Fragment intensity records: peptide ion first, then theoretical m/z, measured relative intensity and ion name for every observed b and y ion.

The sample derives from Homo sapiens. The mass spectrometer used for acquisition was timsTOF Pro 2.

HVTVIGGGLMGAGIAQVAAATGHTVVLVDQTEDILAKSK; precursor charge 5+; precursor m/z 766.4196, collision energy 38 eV
338.18  48 [b(3)]; 361.20  60 [b(8)^2]; 362.24  38 [y(3)]; 417.75  70 [b(9)^2]; 433.28  46 [y(4)];
437.25  92 [b(4)]; 483.27  50 [b(10)^2]; 511.78  83 [b(11)^2]; 546.36  24 [y(5)]; 550.33  77 [b(5)];
566.81  37 [y(10)^2]; 575.81  45 [b(13)^2]; 607.36  45 [b(6)]; 624.33  68 [y(11)^2]; 659.45  42 [y(6)];
664.38  34 [b(7)]; 673.86  45 [y(12)^2]; 721.40  100 [b(8)]; 730.40  45 [y(13)^2]; 731.90  32 [b(16)^2];
774.47  38 [y(7)]; 779.94  17 [y(14)^2]; 834.48  37 [b(9)]; 903.51  47 [y(8)]; 948.53  28 [y(17)^2];
965.52  35 [b(10)]; 967.02  45 [b(22)^2]; 977.04  31 [y(18)^2]; 1004.56  41 [y(9)]; 1022.55  37 [b(11)];
1027.56  32 [y(19)^2]; 1063.08  28 [y(20)^2]; 1093.58  38 [b(12)]; 1098.60  44 [y(21)^2]; 1132.62  23 [y(10)];
1134.12  89 [y(22)^2]; 1135.61  17 [b(25)^2]; 1150.60  19 [b(13)]; 1183.65  40 [y(23)^2]; 1185.14  43 [b(26)^2];
1247.65  22 [y(11)]; 1247.68  26 [y(24)^2]; 1283.20  19 [y(25)^2]; 1346.72  11 [y(12)]; 1348.73  36 [b(29)^2];
1432.28  19 [y(29)^2]; 1459.80  12 [y(13)]; 1558.87  19 [y(14)]

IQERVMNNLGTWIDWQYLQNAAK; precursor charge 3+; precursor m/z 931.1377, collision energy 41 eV
289.19  55 [y(3)]; 468.25  83 [y(8)^2]; 531.29  53 [y(5)]; 628.82  81 [b(11)^2]; 644.37  50 [y(6)];
675.35  71 [y(11)^2]; 721.86  100 [b(12)^2]; 757.40  40 [b(6)]; 768.39  54 [y(12)^2]; 807.44  61 [y(7)];
935.49  46 [y(8)]; 1074.52  71 [b(17)^2]; 1121.57  8 [y(9)]; 1155.59  32 [b(10)]; 1236.60  40 [y(10)];
1252.11  47 [b(20)^2]; 1256.64  42 [b(11)]; 1349.68  56 [y(11)]

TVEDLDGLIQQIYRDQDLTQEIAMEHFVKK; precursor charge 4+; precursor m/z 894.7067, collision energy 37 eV
201.12  58 [b(2)]; 275.21  81 [y(2)]; 330.17  80 [b(3)]; 374.28  7 [y(3)]; 445.19  67 [b(4)];
558.28  42 [b(5)]; 658.40  93 [y(5)]; 673.30  100 [b(6)]; 730.33  80 [b(7)]; 730.88  70 [y(12)^2];
787.42  70 [y(13)^2]; 843.41  70 [b(8)]; 844.94  62 [y(14)^2]; 918.49  42 [y(7)]; 956.49  75 [b(9)];
989.52  38 [y(8)]; 1058.53  14 [b(18)^2]; 1084.55  75 [b(10)]; 1109.06  67 [b(19)^2]; 1126.06  30 [y(18)^2];
1231.65  28 [y(10)]; 1310.66  59 [y(21)^2]; 1688.87  14 [y(14)]

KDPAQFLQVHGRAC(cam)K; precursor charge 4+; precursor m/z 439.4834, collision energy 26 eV
364.68  79 [y(6)^2]; 378.18  53 [y(3)]; 412.22  36 [b(4)]; 414.22  100 [y(7)^2]; 534.28  50 [y(4)];
534.79  42 [y(9)^2]; 540.28  36 [b(5)]; 591.30  24 [y(5)]; 608.32  46 [y(10)^2]; 672.35  72 [y(11)^2];
687.35  35 [b(6)]; 728.36  22 [y(6)]; 827.43  25 [y(7)]; 928.49  14 [b(8)]

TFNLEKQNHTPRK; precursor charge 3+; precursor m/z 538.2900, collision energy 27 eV
249.12  21 [b(2)]; 319.69  15 [y(5)^2]; 363.17  17 [b(3)]; 376.71  6 [y(6)^2]; 400.27  30 [y(3)];
476.25  19 [b(4)]; 501.31  20 [y(4)]; 504.79  27 [y(8)^2]; 556.78  27 [b(9)^2]; 569.31  35 [y(9)^2];
605.29  5 [b(5)]; 607.30  15 [b(10)^2]; 625.85  19 [y(10)^2]; 638.37  22 [y(5)]; 682.87  100 [y(11)^2];
733.88  24 [b(12)^2]; 752.42  29 [y(6)]; 756.41  9 [y(12)^2]; 861.45  22 [b(7)]; 880.47  12 [y(7)];
975.49  19 [b(8)]; 1008.57  9 [y(8)]; 1137.61  12 [y(9)]

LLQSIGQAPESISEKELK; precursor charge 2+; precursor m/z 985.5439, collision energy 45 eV
260.20  97 [y(2)]; 355.23  100 [b(3)]; 517.33  68 [y(4)]; 612.37  60 [b(6)]; 733.41  50 [y(6)];
740.43  67 [b(7)]; 811.47  58 [b(8)]; 846.49  10 [y(7)]; 1124.59  21 [b(11)]; 1159.62  20 [y(10)];
1230.66  10 [y(11)]; 1358.72  25 [y(12)]; 1415.74  78 [y(13)]

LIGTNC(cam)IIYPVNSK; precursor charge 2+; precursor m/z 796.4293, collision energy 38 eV
227.18  20 [b(2)]; 234.14  37 [y(2)]; 284.20  35 [b(3)]; 348.19  61 [y(3)]; 385.24  31 [b(4)];
499.29  24 [b(5)]; 544.31  52 [y(5)]; 659.32  30 [b(6)]; 707.37  46 [y(6)]; 772.40  22 [b(7)];
820.46  100 [y(7)]; 885.49  20 [b(8)]; 933.54  18 [y(8)]; 1048.55  15 [b(9)]; 1093.57  28 [y(9)];
1145.60  40 [b(10)]; 1207.61  17 [y(10)]; 1308.66  18 [y(11)]; 1365.68  22 [y(12)]; 1445.75  20 [b(13)]

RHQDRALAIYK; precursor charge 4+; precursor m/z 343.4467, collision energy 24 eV
294.17  60 [b(2)]; 310.18  27 [y(2)]; 347.18  20 [b(5)^2]; 382.70  34 [b(6)^2]; 422.23  82 [b(3)];
423.26  25 [y(3)]; 439.24  100 [b(7)^2]; 474.76  57 [b(8)^2]; 494.30  28 [y(4)]; 537.25  40 [b(4)];
948.51  34 [b(8)]

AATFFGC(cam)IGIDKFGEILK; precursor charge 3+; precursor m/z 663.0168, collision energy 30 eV
244.13  30 [b(3)]; 391.20  48 [b(4)]; 531.81  44 [y(9)^2]; 538.27  46 [b(5)]; 559.34  5 [y(5)];
560.32  45 [y(10)^2]; 696.88  16 [y(12)^2]; 706.41  42 [y(6)]; 725.39  48 [y(13)^2]; 798.93  100 [y(14)^2];
834.51  30 [y(7)]; 872.46  79 [y(15)^2]; 922.98  52 [y(16)^2]; 925.42  11 [b(9)]; 949.54  35 [y(8)];
958.50  39 [y(17)^2]; 1062.62  29 [y(9)]; 1119.64  24 [y(10)]; 1232.72  15 [y(11)]